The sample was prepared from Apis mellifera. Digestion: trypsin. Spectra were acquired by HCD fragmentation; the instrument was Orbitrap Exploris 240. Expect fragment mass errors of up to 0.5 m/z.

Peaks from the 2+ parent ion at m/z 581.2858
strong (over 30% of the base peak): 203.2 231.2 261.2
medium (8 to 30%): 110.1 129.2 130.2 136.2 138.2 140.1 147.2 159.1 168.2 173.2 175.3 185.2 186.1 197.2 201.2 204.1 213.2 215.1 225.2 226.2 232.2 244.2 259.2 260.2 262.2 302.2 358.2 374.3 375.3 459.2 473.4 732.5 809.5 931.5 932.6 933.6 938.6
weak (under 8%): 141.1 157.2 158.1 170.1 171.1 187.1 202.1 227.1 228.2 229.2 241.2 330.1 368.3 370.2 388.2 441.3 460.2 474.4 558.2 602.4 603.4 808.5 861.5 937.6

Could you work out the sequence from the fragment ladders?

The neutral mass is 1160.557 Da for the 2+ precursor at m/z 581.2858.

y series (read from the C-terminus; start 19.018, water plus a proton):
y1 147.2: +128.2 = K/Q
y2 261.2: +114.0 = N
y3 374.3: +113.1 = L/I
y4 473.4: +99.1 = V
y5 602.4: +129.0 = E
y? 931.5: +329.1 = a gap (residues unknown)
MH+ exceeds the last y ion by 230.1, corresponding to a gap that fits D + D, or E + T, or M + V (order open)

b series, N-terminal end first, starting from the mass of a proton (1.007):
b2 231.2: +230.2 = a gap that fits D + D, or E + T, or M + V (order open)
b3 302.2: +71.0 = A

Given the precursor mass, the b ion at 302.2 and the y ion at 602.4 break bonds that are 258.0 apart: tentatively E + E

That gives <gap 230.2>A<gap 258.0>EVLN(K/Q); these steps do not settle the rest. Any L could be I.

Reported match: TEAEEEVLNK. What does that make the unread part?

- TE: calculated 230.090, observed 230.2
- EE: calculated 258.085, observed 258.0
Whole peptide: calculated 1160.556 Da, measured 1160.557.

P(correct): 0.99
Peak assignments:
203.2 → a2
231.2 → b2
261.2 → y2
374.3 → y3
129.2 → y1-H2O
147.2 → y1
302.2 → b3
213.2 → b2-H2O
244.2 → y2-NH3
473.4 → y4
931.5 → y8
602.4 → y5